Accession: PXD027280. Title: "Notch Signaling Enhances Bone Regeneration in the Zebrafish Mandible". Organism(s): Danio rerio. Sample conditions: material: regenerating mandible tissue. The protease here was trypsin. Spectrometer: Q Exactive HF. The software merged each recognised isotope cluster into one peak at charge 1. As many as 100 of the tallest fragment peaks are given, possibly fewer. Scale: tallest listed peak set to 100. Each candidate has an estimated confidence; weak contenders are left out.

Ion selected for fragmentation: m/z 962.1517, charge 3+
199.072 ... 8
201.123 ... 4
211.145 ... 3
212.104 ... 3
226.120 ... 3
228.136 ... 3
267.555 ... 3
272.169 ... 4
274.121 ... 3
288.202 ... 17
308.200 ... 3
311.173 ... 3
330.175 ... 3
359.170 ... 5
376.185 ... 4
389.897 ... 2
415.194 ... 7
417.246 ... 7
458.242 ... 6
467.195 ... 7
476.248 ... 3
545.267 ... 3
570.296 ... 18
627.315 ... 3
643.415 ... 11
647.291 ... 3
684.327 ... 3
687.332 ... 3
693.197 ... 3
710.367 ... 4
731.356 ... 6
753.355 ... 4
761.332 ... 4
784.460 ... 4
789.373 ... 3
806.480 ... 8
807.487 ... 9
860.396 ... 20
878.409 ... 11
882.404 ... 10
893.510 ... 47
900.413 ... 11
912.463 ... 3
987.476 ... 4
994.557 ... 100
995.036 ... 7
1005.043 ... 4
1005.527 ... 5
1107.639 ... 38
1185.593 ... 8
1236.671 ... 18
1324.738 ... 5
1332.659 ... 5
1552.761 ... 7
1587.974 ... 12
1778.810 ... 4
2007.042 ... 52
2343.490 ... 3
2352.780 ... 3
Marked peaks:
201.123	int(TV)
211.145	int(PL)
288.202	y2
359.170	b4-18
376.185	int(LFD)
417.246	y3
458.242	b5-18
476.248	b5
545.267	b6-18
570.296	int(PPLFD)
627.315	int(PPLFDG)
643.415	y5
710.367	y13-18^2
731.356	b7-18
806.480	y6
860.396	b8-18
878.409	b8
893.510	y7
994.557	y8
1107.639	y9
1185.593	b11
1236.671	y10
1332.659	b12
1552.761	y14
2007.042	y18
Leading candidate: FGATVSWEPPLFDGGSEITSYIIELR
Confidence in the match: 90%
Modified residues: none
Mass error: +0.1 ppm
Cleavages seen: 12 of 25
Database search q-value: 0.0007
Taxon: Danio rerio
Stretches of unproven order: F1-V5, S6-E8, P9-L11, D13-S16, L25-R26